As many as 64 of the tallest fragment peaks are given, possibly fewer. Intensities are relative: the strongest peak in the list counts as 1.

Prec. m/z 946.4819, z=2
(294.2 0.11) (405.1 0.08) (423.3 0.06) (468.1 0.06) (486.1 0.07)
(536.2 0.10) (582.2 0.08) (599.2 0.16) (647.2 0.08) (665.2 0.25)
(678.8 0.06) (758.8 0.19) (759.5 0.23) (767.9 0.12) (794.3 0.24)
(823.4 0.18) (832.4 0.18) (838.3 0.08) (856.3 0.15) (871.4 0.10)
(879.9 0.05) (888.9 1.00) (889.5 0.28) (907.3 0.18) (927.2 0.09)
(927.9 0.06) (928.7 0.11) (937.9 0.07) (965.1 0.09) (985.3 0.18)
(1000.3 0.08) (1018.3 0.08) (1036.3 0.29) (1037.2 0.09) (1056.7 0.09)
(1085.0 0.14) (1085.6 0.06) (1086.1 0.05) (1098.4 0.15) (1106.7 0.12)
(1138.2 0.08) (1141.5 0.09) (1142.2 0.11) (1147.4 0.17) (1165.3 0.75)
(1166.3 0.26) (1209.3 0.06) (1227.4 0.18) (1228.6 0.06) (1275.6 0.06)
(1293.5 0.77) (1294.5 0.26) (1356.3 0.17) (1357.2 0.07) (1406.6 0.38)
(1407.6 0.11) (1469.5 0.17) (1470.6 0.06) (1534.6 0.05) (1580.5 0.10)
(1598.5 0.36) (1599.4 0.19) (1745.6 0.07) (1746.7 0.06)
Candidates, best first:
  DLEQLKEEIEELEFK [99%]
Chemical formula: C84H134N18O31 | Bonds covered: 14 of 14 | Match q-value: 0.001 | Species: Halobacterium salinarum | Residues whose order the peaks leave open: none
Labelled peaks:
(294.2 0.11) [y2] (405.1 0.08) [y3-H2O] (423.3 0.06) [?] (468.1 0.06) [b4-H2O] (486.1 0.07) [b4]
(536.2 0.10) [y4] (582.2 0.08) [b5-NH3] (599.2 0.16) [b5] (647.2 0.08) [y5-H2O or y10^2+] (665.2 0.25) [y5]
(678.8 0.06) [b11^2+] (758.8 0.19) [y12-H2O^2+] (759.5 0.23) [?] (767.9 0.12) [y12^2+] (794.3 0.24) [y6]
(823.4 0.18) [y13-H2O^2+] (832.4 0.18) [y13^2+] (838.3 0.08) [b7-H2O] (856.3 0.15) [b7] (871.4 0.10) [?]
(879.9 0.05) [y14-H2O^2+] (888.9 1.00) [y14^2+] (889.5 0.28) [?] (907.3 0.18) [y7] (927.2 0.09) [?]
(927.9 0.06) [?] (928.7 0.11) [?] (937.9 0.07) [?] (965.1 0.09) [?] (985.3 0.18) [b8]
(1000.3 0.08) [?] (1018.3 0.08) [y8-H2O] (1036.3 0.29) [y8] (1037.2 0.09) [y8 isotope] (1056.7 0.09) [?]
(1085.0 0.14) [?] (1085.6 0.06) [?] (1086.1 0.05) [?] (1098.4 0.15) [b9] (1106.7 0.12) [?]
(1138.2 0.08) [?] (1141.5 0.09) [?] (1142.2 0.11) [?] (1147.4 0.17) [y9-H2O] (1165.3 0.75) [y9]
(1166.3 0.26) [y9 isotope] (1209.3 0.06) [b10-H2O] (1227.4 0.18) [b10] (1228.6 0.06) [b10 isotope] (1275.6 0.06) [y10-H2O]
(1293.5 0.77) [y10] (1294.5 0.26) [y10 isotope] (1356.3 0.17) [b11] (1357.2 0.07) [b11 isotope] (1406.6 0.38) [y11]
(1407.6 0.11) [y11 isotope] (1469.5 0.17) [b12] (1470.6 0.06) [b12 isotope] (1534.6 0.05) [y12] (1580.5 0.10) [?]
(1598.5 0.36) [b13] (1599.4 0.19) [b13 isotope] (1745.6 0.07) [b14] (1746.7 0.06) [b14 isotope]

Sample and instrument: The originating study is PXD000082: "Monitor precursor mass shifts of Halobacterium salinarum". The study covers Halobacterium salinarum and Homo sapiens. Experimental condition: strain: NRC-1; material: gas vesicle-depleted cell lysate; medium: complex Halobacterium medium with trace metals (CM+). For digestion, trypsin was used. Recorded with CID fragmentation (instrument: LTQ Orbitrap). Low-resolution MS/MS; allow 0.5 m/z on fragment masses.